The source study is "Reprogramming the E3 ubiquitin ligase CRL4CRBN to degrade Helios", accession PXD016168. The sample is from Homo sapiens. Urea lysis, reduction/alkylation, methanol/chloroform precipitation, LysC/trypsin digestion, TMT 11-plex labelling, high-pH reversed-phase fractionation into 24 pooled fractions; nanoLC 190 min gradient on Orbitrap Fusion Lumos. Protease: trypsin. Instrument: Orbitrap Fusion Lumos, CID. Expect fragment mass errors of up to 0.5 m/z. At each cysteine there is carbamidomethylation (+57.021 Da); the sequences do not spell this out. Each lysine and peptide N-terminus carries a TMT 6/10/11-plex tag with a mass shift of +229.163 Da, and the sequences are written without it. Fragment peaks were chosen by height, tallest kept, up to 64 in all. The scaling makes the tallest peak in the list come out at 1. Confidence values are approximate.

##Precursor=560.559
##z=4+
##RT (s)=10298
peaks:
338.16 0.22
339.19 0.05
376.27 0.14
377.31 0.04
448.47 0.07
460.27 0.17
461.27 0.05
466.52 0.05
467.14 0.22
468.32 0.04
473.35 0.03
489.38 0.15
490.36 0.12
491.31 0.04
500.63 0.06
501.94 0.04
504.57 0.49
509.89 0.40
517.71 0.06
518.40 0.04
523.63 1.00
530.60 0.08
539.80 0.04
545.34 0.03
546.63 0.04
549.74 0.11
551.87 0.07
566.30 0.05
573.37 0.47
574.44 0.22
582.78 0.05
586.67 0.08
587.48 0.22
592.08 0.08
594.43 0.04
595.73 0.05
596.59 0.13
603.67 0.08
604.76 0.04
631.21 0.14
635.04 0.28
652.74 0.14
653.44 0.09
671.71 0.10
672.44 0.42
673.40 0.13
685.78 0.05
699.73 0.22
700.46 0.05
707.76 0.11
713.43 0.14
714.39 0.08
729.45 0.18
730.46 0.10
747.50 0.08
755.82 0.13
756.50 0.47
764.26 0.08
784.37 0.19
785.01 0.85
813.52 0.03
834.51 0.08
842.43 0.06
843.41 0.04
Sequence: TELVGPAHLIHEFVEYR
Confidence in the match: high, 99%
Modified residues: only the fixed ones | Elemental formula: C101[13C]4H160N25[15N]O28 | Calculated mass: 2238.2000 Da | Intensity explained: 55% | Cleavages seen: 9 of 16 | Organism: Homo sapiens | Observed mass: 2238.207 Da | Residues whose order the peaks leave open: T1-E2, P6-H11, Y16-R17
Matched peaks: y13(3+) 523.63, y12(3+) 504.57, b3 573.37, b4 672.44, b12(3+) 509.89, b15(3+) 635.04, y2 338.16, y3 467.14, b11(2+) 699.73, y13(2+) 784.37, b5 729.45, b2 460.27, b10(2+) or y16-H2O(3+) 631.21, y5 713.43, b4 iso1 673.40, y12(2+) 755.82, b5 iso1 730.46, y5 iso1 714.39, y6 842.43, b2 iso1 461.27, y4 566.30, y6 iso1 843.41, y3 iso1 468.32, a3 545.34